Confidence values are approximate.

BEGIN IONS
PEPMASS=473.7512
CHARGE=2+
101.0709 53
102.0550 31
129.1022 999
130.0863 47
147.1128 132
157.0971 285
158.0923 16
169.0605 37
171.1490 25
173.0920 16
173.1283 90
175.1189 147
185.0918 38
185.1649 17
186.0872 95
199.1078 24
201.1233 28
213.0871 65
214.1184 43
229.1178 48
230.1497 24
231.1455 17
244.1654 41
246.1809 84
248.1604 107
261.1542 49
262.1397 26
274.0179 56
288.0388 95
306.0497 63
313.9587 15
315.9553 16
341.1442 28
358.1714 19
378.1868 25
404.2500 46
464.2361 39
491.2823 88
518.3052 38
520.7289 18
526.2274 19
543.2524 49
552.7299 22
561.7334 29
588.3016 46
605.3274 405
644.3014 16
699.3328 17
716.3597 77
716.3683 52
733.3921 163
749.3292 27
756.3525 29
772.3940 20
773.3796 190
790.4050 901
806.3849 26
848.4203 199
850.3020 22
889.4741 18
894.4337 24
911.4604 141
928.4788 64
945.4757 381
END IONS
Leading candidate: GVGQNSGVTK, very strong, 99%
Formula: C38H67N13O15
Mass error: -0.1 ppm
Backbone bonds with an ion: 8 of 9
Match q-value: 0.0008
Ions assigned:
101.0709 Imm-Q
129.1022 a2
130.0863 y1-NH3
147.1128 y1
157.0971 b2
158.0923 int GQ-CO
173.1283 int VT-CO
186.0872 int GQ
201.1233 int VT
214.1184 b3
230.1497 y2-H2O
248.1604 y2
358.1714 int NSGV
404.2500 y4
491.2823 y5
526.2274 b6-NH3
543.2524 b6
588.3016 y6-NH3
605.3274 y6
716.3597 y7-NH3
772.3940 y8-H2O
773.3796 y8-NH3
790.4050 y8
889.4741 y9

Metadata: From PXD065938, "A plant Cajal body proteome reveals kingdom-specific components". Species of origin: Nicotiana benthamiana. Experimental condition: material: leaf nuclear fractions and isolated Cajal bodies; extract: fluorescence-activated sorted nuclei and particles, crosslink reversed; method: label-free, Orbitrap Exploris 480, top20 HCD; pooled peak list. The enzyme used for digestion was trypsin. Where isotope peaks gave a fragment's charge, it was converted to its singly charged m/z.